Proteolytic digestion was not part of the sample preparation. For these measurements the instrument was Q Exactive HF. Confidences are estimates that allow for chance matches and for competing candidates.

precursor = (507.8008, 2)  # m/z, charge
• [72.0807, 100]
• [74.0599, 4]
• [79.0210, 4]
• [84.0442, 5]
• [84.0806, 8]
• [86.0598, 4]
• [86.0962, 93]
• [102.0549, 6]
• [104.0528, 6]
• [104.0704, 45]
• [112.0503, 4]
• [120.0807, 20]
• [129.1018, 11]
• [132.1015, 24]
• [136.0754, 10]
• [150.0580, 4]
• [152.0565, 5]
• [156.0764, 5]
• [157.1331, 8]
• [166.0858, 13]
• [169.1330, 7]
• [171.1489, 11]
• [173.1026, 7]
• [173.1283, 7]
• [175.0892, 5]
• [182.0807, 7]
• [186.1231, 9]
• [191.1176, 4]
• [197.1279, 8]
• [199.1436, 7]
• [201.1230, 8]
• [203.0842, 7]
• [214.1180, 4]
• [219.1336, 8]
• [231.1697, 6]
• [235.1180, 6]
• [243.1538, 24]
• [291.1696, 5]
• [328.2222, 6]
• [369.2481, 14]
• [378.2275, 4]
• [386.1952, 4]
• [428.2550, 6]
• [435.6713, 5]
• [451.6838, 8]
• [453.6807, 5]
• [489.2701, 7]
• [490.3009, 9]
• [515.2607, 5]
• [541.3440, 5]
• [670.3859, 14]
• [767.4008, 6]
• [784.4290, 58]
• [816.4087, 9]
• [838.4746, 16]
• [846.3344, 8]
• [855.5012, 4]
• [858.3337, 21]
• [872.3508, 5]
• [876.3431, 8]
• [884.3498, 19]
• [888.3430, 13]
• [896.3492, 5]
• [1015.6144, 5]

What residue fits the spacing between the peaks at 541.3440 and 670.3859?
The observed gap, 129.0419, agrees with the residue mass of glutamate (E), 129.0426.

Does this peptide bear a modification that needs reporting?
None to report.

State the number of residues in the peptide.
It has 9 residues.

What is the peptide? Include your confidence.
1) VTRALENVL, probability 99%

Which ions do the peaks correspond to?
imm(V) = 72.0807; imm(T) = 74.0599; imm(E-H2O) = 84.0442; imm(L/I) = 86.0962; imm(E) = 102.0549; y1 = 132.1015; a2 = 173.1283; internal NV-CO = 186.1231; b2 = 201.1230; internal NV = 214.1180; y2 = 231.1697; b5 = 541.3440; b6 = 670.3859; b7-NH3 = 767.4008; b7 = 784.4290

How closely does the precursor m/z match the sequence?
The mass error is +0.1 ppm, as the calculated m/z is 507.8007.

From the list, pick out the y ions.
y1 and y2.

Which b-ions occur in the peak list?
b2, b5, b6 and b7.

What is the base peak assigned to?
m/z: 72.0807 | Ion: imm(V) | Description: the immonium ion of valine